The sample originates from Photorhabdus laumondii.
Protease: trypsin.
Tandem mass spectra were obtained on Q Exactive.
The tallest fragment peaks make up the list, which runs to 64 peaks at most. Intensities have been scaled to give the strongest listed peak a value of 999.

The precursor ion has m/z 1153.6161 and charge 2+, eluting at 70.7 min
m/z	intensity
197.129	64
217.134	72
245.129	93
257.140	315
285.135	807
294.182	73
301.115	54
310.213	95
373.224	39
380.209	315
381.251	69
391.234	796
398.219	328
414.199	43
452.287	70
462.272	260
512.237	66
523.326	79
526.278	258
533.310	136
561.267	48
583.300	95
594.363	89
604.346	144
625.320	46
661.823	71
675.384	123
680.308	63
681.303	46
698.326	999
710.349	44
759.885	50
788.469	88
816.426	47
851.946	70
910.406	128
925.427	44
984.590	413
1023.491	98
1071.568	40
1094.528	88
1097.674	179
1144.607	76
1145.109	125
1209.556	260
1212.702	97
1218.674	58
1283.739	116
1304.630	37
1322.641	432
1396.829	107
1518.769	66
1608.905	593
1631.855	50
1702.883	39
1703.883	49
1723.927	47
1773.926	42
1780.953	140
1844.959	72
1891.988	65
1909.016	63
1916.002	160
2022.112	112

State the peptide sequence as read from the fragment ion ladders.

With a charge of 2+, the precursor at m/z 1153.6161 amounts to 2305.218 Da as a neutral molecule.

y series, C-terminal residue first, counted from water plus a proton (19.018):
y2 294.182: +275.164 = a gap that fits F + K (order open)
y3 391.234: +97.052 = P
y4 462.272: +71.038 = A
y5 533.310: +71.038 = A
y6 604.346: +71.036 = A
y7 675.384: +71.038 = A
y8 788.469: +113.085 = L/I
y10 984.590: +196.121 = a gap that fits P + V (order open)
y11 1097.674: +113.084 = L/I
y12 1212.702: +115.028 = D
y13 1283.739: +71.037 = A
y14 1396.829: +113.090 = L/I
y16 1608.905: +212.076 = a gap that fits D + P (order open)
y17 1723.927: +115.022 = D
y18 1780.953: +57.026 = G
y19 1909.016: +128.063 = Q
y20 2022.112: +113.096 = L/I
Remainder from the last y ion to MH+: 284.11 = a gap that fits F + H, or H + M(+15.99) (order open)

Stepping through the b ions from the N-terminus, beginning from a proton (1.007):
b2 285.135: +284.128 = a gap that fits F + H (order open)
b3 398.219: +113.084 = L/I
b4 526.278: +128.059 = Q
b5 583.300: +57.022 = G
b6 698.326: +115.026 = D
b8 910.406: +212.080 = a gap that fits D + P (order open)
b9 1023.491: +113.085 = L/I
b10 1094.528: +71.037 = A
b11 1209.556: +115.028 = D
b12 1322.641: +113.085 = L/I
b14 1518.769: +196.128 = a gap that fits P + V (order open)
b15 1631.855: +113.086 = L/I
b16 1702.883: +71.028 = A
b17 1773.926: +71.043 = A
b18 1844.959: +71.033 = A
b19 1916.002: +71.043 = A
From the last b ion to the whole peptide (MH+ - H2O): 372.21 = unidentified residues

Together the steps give <284.128>LQGD<212.080>LADL<196.128>LAAAAP<275.164>, with each open stretch written as its mass. Leu and Ile weigh the same, so both are written L.

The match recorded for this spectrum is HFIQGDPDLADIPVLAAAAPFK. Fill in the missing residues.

284.128: HF, 284.127 by calculation
212.080: PD, 212.080 by calculation
196.128: PV, 196.121 by calculation
275.164: FK, 275.163 by calculation
Its calculated mass is 2305.211 Da, and the precursor gives 2305.218.

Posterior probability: 0.99
Annotation:
m/z 294.182: y2
m/z 391.234: y3
m/z 462.272: y4
m/z 533.310: y5
m/z 604.346: y6
m/z 675.384: y7
m/z 788.469: y8
m/z 984.590: y10
m/z 1097.674: y11
m/z 1212.702: y12
m/z 1283.739: y13
m/z 1396.829: y14
m/z 1608.905: y16
m/z 1723.927: y17
m/z 1780.953: y18
m/z 1909.016: y19
m/z 2022.112: y20
m/z 285.135: b2
m/z 398.219: b3
m/z 526.278: b4
m/z 583.300: b5
m/z 698.326: b6
m/z 910.406: b8
m/z 1023.491: b9
m/z 1094.528: b10
m/z 1209.556: b11
m/z 1322.641: b12
m/z 661.823: b12++
m/z 710.349: b13++
m/z 1518.769: b14
m/z 759.885: b14++
m/z 1631.855: b15
m/z 816.426: b15++
m/z 1702.883: b16
m/z 851.946: b16++
m/z 1773.926: b17
m/z 1844.959: b18
m/z 1916.002: b19
m/z 373.224: y3-H2O
m/z 1891.988: y19-NH3
m/z 380.209: b3-H2O
m/z 681.303: b6-NH3
m/z 1304.630: b12-H2O
m/z 257.140: a2
m/z 1144.607: p-H2O++
m/z 1145.109: p-NH3++
m/z 197.129: PV internal
m/z 217.134: PF-CO internal
m/z 245.129: PF internal
m/z 301.115: QGD internal
m/z 310.213: IPV internal
m/z 381.251: PVLA internal
m/z 414.199: IQGD internal
m/z 452.287: PVLAA internal
m/z 512.237: PDLAD internal
m/z 523.326: PVLAAA internal
m/z 625.320: PDLADI internal
m/z 1703.883: b16 iso1